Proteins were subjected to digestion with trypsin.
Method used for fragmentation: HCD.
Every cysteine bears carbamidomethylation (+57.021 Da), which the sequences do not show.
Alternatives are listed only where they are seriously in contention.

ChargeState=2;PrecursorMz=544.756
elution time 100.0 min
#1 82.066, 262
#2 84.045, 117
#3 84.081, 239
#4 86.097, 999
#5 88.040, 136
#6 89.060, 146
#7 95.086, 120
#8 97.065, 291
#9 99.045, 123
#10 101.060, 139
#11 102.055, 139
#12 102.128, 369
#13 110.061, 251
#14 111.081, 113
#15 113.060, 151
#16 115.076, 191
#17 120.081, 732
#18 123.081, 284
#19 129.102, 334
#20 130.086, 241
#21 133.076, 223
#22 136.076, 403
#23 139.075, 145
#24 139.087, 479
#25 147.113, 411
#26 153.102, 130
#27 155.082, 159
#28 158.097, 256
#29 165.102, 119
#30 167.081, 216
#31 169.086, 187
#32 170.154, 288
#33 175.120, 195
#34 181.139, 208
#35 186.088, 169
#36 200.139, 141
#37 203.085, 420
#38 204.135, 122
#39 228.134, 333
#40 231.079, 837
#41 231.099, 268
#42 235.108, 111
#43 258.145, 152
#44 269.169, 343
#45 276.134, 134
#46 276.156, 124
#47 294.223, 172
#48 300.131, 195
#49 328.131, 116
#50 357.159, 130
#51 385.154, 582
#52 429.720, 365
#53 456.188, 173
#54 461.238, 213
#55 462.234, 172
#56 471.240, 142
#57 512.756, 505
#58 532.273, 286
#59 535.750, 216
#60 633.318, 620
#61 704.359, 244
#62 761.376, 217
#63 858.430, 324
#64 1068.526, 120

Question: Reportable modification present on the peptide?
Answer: The answer is yes: acetylation on the N-terminus.

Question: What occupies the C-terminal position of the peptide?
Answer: Lysine, symbol K.

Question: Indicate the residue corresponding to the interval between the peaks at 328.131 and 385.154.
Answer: A residue mass of 57.021, that of glycine (G), matches the observed gap of 57.023.

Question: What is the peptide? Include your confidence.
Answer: (+42.01)-MGPGATAGGAEK
Est. probability: 99%

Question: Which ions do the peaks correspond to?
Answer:
E-18 immonium 84.045
K-17 immonium 84.081
E immonium 102.055
y1-18 129.102
y1-17 130.086
y1 147.113
AGG internal 186.088
a2 203.085
b2 231.079
y2-18 258.145
y2 276.156
b3 328.131
a4 357.159
b4 385.154
y10^2 429.720
b5 456.188
y5 461.238
y6 532.273
parent-18^2 535.750
y7 633.318
y8 704.359
y9 761.376
y10 858.430

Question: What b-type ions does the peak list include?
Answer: b2, b3, b4 and b5.